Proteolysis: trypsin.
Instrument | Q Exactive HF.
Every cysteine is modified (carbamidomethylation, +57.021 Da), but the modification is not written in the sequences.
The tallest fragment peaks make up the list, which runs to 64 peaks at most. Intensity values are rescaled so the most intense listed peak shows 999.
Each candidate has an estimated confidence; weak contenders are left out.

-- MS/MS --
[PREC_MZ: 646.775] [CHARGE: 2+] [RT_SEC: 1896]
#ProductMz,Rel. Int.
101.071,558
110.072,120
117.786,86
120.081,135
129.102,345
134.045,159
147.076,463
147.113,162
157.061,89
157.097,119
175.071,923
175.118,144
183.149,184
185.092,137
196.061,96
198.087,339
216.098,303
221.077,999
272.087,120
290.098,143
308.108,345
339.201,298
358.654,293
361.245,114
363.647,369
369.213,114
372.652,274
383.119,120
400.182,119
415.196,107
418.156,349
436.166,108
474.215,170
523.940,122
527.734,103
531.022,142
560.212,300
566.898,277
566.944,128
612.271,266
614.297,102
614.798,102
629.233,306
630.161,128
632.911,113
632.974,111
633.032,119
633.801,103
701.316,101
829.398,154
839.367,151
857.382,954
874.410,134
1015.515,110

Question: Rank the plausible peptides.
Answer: SPSQCSPIQSSD
Conf.: 99%
Next best: none

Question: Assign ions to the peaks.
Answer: 101.071 = imm(Q) | 134.045 = y1 | 157.097 = a2 | 185.092 = b2 | 221.077 = y2 | 290.098 = y3-H2O | 308.108 = y3 | 339.201 = internal PIQ | 400.182 = b4 | 418.156 = y4-H2O | 436.166 = y4 | 560.212 = b5 | 629.233 = b6-H2O | 839.367 = b8-H2O | 857.382 = b8

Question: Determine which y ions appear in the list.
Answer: y1, y2, y3 and y4.

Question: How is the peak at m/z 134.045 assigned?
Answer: The peak at m/z 134.045 comes from y1, that is, the last residue (D), charge 1+.